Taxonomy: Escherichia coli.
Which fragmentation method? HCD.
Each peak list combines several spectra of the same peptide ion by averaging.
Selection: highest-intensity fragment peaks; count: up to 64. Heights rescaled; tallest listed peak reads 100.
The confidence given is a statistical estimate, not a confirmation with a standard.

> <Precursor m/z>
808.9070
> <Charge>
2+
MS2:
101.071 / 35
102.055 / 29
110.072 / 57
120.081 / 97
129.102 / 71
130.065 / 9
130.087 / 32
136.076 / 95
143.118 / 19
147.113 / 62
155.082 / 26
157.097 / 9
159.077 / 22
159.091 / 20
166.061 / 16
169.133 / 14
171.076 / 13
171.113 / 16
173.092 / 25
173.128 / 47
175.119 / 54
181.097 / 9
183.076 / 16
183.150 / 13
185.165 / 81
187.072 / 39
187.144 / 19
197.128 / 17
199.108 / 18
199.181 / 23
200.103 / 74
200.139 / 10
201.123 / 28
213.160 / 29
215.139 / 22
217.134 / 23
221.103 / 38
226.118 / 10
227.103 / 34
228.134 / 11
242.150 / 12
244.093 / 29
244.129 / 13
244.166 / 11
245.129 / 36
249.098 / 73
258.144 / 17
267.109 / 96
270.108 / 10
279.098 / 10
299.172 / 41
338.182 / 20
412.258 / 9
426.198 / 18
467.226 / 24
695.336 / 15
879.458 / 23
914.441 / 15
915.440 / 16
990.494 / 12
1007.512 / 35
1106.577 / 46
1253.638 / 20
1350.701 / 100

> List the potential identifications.
#1 EHPFVQALIDEYR (high)

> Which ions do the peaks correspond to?
1350.70 → y11
120.08 → immonium F
267.11 → b2
136.08 → immonium Y
200.10 → internal QA
249.10 → b2-H2O
110.07 → immonium H
175.12 → y1
1106.58 → y9
299.17 → internal VQA
245.13 → internal PF
1007.51 → y8
101.07 → immonium Q
102.06 → a1
467.23 → y3
217.13 → internal PF-CO
879.46 → y7
1253.64 → y10
338.18 → y2
695.34 → y5
990.49 → y8-NH3
228.13 → internal VQ
200.14 → internal VQ-CO
412.26 → internal VQAL

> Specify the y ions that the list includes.
y1, y2, y3, y5, y7, y8, y9, y10 and y11.

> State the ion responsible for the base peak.
Ion y11 is the peak at m/z 1350.701: the last 11 residues (PFVQALIDEYR), charge 1+.

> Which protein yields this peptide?
Trifunctional NAD biosynthesis/regulator protein NadR (nadR, P27278), residues 326 to 338.